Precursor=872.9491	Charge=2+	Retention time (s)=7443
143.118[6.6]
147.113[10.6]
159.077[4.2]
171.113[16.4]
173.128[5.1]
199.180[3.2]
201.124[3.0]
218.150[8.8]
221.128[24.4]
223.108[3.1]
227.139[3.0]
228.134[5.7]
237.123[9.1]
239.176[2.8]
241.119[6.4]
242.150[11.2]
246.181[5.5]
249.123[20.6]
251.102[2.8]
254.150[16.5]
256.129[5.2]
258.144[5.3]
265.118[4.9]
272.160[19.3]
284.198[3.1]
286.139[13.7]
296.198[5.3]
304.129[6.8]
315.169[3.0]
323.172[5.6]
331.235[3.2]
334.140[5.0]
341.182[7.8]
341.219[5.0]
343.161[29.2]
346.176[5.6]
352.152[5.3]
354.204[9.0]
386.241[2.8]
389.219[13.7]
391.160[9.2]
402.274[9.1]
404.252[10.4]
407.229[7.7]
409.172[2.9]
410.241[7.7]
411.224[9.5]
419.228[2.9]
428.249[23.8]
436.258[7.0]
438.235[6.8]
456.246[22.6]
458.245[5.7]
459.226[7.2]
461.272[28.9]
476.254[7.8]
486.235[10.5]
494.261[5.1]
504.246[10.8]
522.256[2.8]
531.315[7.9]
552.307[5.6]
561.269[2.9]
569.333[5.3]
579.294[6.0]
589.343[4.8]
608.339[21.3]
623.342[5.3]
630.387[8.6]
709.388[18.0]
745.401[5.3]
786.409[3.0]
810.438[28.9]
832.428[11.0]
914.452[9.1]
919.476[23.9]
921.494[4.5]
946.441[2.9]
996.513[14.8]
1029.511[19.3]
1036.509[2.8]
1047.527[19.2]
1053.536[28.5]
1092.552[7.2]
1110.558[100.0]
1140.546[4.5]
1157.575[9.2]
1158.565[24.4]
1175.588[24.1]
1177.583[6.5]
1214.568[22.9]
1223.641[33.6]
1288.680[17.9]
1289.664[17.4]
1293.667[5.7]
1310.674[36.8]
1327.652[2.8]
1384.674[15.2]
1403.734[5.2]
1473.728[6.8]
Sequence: IGTYSLGGWTTFGGTVK
Conf.: firm, 99%
Modifications: none; Formula: C81H121N19O24; Precursor error: +0.3 ppm; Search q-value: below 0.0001; Source protein: Aldo/keto reductase (B9G79_02005, A0A1Z3N4T8); Organism: Bdellovibrio bacteriovorus; Measured neutral mass: 1743.884 Da; Residues the ladder does not order: I1-G2, G14-T15
Fragment assignments: [(143.12, "a2"), (147.11, "y1"), (171.11, "b2"), (228.13, "LGG internal"), (246.18, "y2"), (254.15, "b3-18"), (258.14, "SLG internal"), (272.16, "b3"), (315.17, "SLGG internal"), (334.14, "TYS-18 internal"), (352.15, "TYS internal"), (386.24, "y4-18"), (404.25, "y4"), (409.17, "GTYS internal"), (461.27, "y5"), (494.26, "a5"), (504.25, "b5-18"), (522.26, "b5"), (608.34, "y6"), (709.39, "y7"), (810.44, "y8"), (996.51, "y9"), (1036.51, "b10"), (1053.54, "y10"), (1092.55, "y11-18"), (1110.56, "y11"), (1223.64, "y12"), (1310.67, "y13"), (1473.73, "y14")]
Likely co-fragmented peptide: TFIGLGQDGAYAEYLK, charge 2, m/z 873.44; its peaks: b2 249.12, b4 419.23, y4 552.31, y5 623.34, y11 1214.57, y12 1327.65, y13 1384.67

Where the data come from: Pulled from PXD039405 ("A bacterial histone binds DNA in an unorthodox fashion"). Sample conditions: organism: Bdellovibrio bacteriovorus; material: cells; extract: whole cell extract; method: Q Exactive, HCD, 120 min gradient. Digest: trypsin. Note that fragmentation was by HCD.